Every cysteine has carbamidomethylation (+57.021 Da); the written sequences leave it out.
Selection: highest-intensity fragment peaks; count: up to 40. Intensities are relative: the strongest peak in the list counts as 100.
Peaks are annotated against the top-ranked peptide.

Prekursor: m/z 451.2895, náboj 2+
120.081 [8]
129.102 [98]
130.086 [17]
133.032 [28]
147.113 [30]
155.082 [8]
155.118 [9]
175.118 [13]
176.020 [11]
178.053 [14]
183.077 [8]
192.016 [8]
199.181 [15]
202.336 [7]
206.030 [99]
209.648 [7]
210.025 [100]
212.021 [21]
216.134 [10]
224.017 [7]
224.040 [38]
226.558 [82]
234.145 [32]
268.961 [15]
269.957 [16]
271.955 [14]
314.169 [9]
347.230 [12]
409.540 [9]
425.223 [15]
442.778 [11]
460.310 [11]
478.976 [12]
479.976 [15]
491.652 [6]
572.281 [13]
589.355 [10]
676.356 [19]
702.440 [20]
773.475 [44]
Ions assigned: 147.113 is y1 +K; 234.145 is y2 +S; 347.230 is y3 +L; 460.310 is y4 +L; 589.355 is y5 +E; 702.440 is y6 +I; 773.475 is y7 +A; 129.102 is y1-H2O; 130.086 is y1-NH3; 216.134 is y2-H2O; 442.778 is prec-NH3++; 314.169 is internal AIE
ID: KAIELLSK, secure
Mods: none; Calculated monoisotopic mass: 900.5644 Da; Precursor error: +0.0 ppm; Cleavages seen: 7 of 7; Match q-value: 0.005; Measured neutral mass: 900.564 Da; Order not fixed by the main ion series: none

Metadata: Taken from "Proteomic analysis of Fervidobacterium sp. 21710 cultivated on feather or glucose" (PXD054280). Conditions of this sample: organism: Fervidobacterium sp; strain: DSM 21710; genome: CP126500. The digesting enzyme was trypsin. Spectra from Orbitrap Exploris 480.